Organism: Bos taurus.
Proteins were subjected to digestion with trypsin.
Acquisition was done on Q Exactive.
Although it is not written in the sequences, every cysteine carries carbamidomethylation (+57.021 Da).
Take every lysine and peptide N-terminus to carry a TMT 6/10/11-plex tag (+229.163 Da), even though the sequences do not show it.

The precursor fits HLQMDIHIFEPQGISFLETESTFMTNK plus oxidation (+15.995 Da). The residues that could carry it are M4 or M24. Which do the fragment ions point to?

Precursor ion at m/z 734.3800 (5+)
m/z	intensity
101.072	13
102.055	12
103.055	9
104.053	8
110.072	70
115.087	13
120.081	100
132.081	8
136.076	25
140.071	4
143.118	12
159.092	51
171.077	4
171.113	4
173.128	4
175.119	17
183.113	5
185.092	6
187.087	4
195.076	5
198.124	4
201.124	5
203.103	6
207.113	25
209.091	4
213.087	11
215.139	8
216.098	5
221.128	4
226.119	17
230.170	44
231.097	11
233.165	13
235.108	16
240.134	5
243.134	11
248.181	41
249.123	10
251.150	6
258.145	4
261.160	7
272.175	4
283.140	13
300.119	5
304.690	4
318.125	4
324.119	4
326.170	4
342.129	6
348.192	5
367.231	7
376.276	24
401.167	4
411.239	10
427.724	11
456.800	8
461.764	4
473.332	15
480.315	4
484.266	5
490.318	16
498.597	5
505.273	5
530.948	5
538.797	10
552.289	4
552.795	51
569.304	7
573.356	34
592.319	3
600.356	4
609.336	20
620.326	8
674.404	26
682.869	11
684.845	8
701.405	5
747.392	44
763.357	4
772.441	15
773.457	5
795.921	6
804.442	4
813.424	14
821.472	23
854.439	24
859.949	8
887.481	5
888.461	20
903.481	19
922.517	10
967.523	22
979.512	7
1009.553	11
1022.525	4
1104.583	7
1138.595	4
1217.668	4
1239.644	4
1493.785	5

The modified site is M24, giving HLQMDIHIFEPQGISFLETESTFM[+15.9949]TNK. What is seen for b7^2+ at 552.795, b10^2+ at 747.392 and b5 at 854.439 fits M24 and does not fit M4.

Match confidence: 99%
Ion assignments:
101.07 → immonium Q
102.06 → immonium E
104.05 → immonium M
110.07 → immonium H
120.08 → immonium F
143.12 → int. GI-CO
171.11 → int. GI
173.13 → int. IS-CO
183.11 → int. IS-H2O
198.12 → int. PQ-CO
201.12 → int. IS
203.10 → int. ET-CO
207.11 → int. SF-CO
213.09 → int. ET-H2O
215.14 → int. LE-CO
216.10 → int. TN
221.13 → int. TF-CO
226.12 → int. PQ
230.17 → tag ion
231.10 → int. ET
233.17 → int. IF-CO
235.11 → int. SF
240.13 → int. GIS-H2O
243.13 → int. LE
249.12 → int. TF
251.15 → int. IH
258.15 → int. GIS
261.16 → int. IF
283.14 → int. PQG
304.69 → b3^2+
348.19 → int. ISF
367.23 → b1
376.28 → y1
427.72 → b5^2+
480.32 → b2
484.27 → b6^2+
490.32 → y2
498.60 → b10^3+
530.95 → b11^3+
552.80 → b7^2+
573.36 → y3-H2O
609.34 → b8^2+
674.40 → y4-CH4SO
682.87 → b9^2+
747.39 → b10^2+
795.92 → b11^2+
821.47 → y5-CH4SO
854.44 → b5
859.95 → b12^2+
888.46 → b13^2+
922.52 → y6-CH4SO
967.52 → b6
979.51 → b15-H2O^2+
1009.55 → y7-CH4SO
1104.58 → b7
1138.60 → y8-CH4SO
1217.67 → b8
1239.64 → y9-CH4SO
1493.79 → b10